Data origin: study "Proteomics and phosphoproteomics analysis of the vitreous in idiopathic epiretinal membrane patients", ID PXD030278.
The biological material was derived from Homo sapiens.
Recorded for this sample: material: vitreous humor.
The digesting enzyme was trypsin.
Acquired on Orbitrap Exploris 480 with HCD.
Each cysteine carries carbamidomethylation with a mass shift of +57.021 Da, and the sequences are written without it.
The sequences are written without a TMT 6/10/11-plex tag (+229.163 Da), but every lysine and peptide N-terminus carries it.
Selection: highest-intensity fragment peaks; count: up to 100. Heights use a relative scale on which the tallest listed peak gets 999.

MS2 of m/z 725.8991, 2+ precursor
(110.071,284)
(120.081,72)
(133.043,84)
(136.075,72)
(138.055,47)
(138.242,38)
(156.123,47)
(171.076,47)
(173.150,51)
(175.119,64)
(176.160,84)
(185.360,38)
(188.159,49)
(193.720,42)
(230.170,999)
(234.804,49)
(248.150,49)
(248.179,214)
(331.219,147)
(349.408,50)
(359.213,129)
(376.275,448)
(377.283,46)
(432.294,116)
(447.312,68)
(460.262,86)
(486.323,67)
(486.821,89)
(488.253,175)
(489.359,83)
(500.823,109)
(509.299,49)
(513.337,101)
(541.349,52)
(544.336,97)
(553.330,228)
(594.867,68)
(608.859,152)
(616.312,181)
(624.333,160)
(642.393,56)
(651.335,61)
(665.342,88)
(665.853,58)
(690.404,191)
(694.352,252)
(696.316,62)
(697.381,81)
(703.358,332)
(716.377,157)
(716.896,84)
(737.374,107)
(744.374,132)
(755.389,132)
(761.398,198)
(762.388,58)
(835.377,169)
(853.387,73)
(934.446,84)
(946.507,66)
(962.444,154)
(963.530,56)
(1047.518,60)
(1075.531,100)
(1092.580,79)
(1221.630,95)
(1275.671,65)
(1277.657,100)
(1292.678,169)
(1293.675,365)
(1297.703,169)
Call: EEQQW(+31.99)IK (confidence 90%)
Modified residues: dioxidation on W5 | Molecular formula: C59[13C]8H105N13[15N]2O20 | Theoretical neutral mass: 1449.7869 Da | Error: -2.3 ppm | Bond coverage: 6 of 6 | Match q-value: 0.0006 | Source protein: Collectin-12 (COLEC12, Q5KU26) | Neutral mass: 1449.784 Da
Identified fragments:
mz,ion
376.275,y1
489.359,y2
963.530,y5
1092.580,y6
359.213,b1
488.253,b2
616.312,b3
744.374,b4
962.444,b5
1075.531,b6
690.404,y3-NH3
946.507,y5-NH3
331.219,a1
460.262,a2
716.377,a4
934.446,a5
716.896,p-H2O²⁺
230.170,intact tag